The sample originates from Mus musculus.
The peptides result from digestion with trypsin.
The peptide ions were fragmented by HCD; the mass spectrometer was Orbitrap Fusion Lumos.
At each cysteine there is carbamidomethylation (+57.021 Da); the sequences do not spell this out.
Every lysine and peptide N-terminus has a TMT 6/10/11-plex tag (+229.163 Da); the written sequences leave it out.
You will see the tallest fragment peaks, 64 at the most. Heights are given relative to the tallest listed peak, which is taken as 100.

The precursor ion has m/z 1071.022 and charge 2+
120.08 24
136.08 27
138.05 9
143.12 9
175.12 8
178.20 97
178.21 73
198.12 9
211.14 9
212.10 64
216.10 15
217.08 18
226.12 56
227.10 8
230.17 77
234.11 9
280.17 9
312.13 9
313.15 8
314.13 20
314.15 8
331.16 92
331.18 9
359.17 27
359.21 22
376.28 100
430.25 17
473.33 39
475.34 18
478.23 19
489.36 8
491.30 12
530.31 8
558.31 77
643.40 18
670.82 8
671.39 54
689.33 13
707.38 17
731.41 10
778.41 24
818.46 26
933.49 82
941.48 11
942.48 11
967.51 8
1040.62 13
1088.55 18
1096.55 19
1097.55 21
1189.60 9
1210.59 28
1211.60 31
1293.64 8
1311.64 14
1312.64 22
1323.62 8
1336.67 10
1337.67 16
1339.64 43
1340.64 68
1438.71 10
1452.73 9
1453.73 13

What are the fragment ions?
120.08 → immonium F
136.08 → immonium Y
216.10 → y2-H2O
217.08 → y2-NH3
230.17 → intact tag
234.11 → y2
313.15 → y3-H2O
314.13 → y3-NH3
331.16 → y3
359.17 → int. PNF
359.21 → b1
430.25 → b2
478.23 → y4
530.31 → a3
558.31 → b3
643.40 → a4
671.39 → b4
689.33 → y6
818.46 → b5
933.49 → b6
1096.55 → b7
1097.55 → b7 M+1
1210.59 → b8
1211.60 → b8 M+1
1311.64 → a9
1312.64 → a9 M+1
1339.64 → b9
1340.64 → b9 M+1
1452.73 → b10
1453.73 → b10 M+1

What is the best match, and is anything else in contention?
EAQIFDYNEIPNFPQS
Certainty: 0.99

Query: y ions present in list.
y2, y3, y4 and y6.